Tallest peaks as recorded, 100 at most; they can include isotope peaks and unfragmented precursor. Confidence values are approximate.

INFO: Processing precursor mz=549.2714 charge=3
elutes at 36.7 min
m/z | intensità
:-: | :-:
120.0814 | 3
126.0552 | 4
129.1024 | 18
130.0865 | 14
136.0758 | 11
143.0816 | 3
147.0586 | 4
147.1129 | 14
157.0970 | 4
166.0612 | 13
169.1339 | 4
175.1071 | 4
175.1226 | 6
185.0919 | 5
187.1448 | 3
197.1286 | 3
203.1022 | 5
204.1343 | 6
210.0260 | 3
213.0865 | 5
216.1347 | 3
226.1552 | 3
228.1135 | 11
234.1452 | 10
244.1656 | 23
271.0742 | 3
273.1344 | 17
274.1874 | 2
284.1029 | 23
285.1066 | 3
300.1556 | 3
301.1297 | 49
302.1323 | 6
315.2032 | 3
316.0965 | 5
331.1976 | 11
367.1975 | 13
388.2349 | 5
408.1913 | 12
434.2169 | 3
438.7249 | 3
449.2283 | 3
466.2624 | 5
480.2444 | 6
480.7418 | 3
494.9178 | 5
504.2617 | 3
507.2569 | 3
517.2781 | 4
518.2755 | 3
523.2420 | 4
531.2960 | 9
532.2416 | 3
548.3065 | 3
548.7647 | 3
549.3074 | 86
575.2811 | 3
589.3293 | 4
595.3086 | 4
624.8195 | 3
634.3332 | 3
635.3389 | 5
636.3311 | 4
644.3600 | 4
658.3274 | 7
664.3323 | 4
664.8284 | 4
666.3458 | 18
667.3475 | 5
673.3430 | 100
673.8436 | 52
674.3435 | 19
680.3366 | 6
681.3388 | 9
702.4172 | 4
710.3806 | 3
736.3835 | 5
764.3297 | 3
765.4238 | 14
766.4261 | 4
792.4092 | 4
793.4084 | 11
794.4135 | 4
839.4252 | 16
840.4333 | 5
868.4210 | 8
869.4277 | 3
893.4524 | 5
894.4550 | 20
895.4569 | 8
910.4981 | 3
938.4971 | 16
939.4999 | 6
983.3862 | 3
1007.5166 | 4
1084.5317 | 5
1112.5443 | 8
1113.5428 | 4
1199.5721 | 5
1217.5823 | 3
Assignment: YHPVIRDEEVC[+71.0371]SK
Estimated confidence: 0.90
Modified residues: propionamide on C11 | Formula: C71H112N20O23S | Precursor error: -0.4 ppm | Backbone bonds with an ion: 8 of 12 | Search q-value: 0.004 | Protein match: Dihydroorotase (pyrC, D8DUT3) | Protein's organism: Segatella baroniae | Order not shown by the fragments: I5-E9
Peaks accounted for: 673.3430 y11++, 673.8436 y11++ M+1, 301.1297 b2, 674.3435 y11++ M+2, 129.1024 y1-H2O, 273.1344 a2, 130.0865 y1-NH3, 147.1129 y1, 408.1913 y3, 136.0758 Imm-Y, 234.1452 y2, 302.1323 b2 M+1, 494.9178 y12+++, 664.8284 y11-NH3++, 664.3323 y11-H2O++, 507.2569 y4, 449.2283 y11+++, 575.2811 y9++, 624.8195 y10++, 710.3806 int PVIRDE, 216.1347 y2-H2O

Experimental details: This one is from Segatella baroniae B14. Conditions of this sample: strain: B14; material: cells; medium: M2-B. Proteins were subjected to digestion with trypsin. MS/MS on Q Exactive HF, fragmentation by HCD.